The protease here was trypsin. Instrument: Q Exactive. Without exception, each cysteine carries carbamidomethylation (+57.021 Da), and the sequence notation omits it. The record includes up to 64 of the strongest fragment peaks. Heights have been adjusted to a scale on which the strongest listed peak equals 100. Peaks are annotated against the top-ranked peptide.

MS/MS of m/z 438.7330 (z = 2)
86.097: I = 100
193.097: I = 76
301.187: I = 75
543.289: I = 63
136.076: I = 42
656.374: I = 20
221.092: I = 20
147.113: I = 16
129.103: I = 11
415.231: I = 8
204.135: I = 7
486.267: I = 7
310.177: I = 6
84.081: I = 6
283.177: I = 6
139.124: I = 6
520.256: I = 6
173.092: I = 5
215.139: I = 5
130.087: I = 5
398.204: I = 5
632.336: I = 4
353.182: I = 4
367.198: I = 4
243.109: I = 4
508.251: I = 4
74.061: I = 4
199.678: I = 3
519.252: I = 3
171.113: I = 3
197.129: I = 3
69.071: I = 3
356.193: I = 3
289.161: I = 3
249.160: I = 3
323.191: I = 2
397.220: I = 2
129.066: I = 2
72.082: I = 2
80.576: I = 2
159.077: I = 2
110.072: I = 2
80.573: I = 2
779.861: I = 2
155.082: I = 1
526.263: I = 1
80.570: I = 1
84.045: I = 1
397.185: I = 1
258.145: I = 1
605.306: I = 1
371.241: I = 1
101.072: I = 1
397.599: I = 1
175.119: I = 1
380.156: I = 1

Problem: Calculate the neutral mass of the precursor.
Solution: 875.451 Da = 2 × (m/z − 1.00728).

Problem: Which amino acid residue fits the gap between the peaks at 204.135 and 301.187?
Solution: Spacing 97.052 -> proline (P), residue mass 97.053.

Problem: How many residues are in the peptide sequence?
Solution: Residues: 9.

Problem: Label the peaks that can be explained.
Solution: 147.113 (y1) | 204.135 (y2) | 301.187 (y3) | 415.231 (y4) | 486.267 (y5) | 543.289 (y6) | 656.374 (y7) | 221.092 (b2) | 129.103 (y1-18) | 130.087 (y1-17) | 283.177 (y3-18) | 397.220 (y4-18) | 398.204 (y4-17) | 526.263 (y6-17) | 193.097 (a2) | 101.072 (internal GA-28) | 129.066 (internal GA) | 155.082 (internal PG) | 171.113 (internal IG) | 243.109 (internal GAN) | 356.193 (internal IGAN) | 84.081 (Imm-K-17) | 86.097 (Imm-L/I) | 136.076 (Imm-Y)

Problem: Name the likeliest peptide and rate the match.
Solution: {"GYIGANPGK": "firm, 99%"}

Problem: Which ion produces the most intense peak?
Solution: The annotation at m/z 86.097 is Imm-L/I, which stands for the immonium ion of leucine or isoleucine.

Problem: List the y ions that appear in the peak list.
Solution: y1, y2, y3, y4, y5, y6 and y7.

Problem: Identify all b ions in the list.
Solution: b2.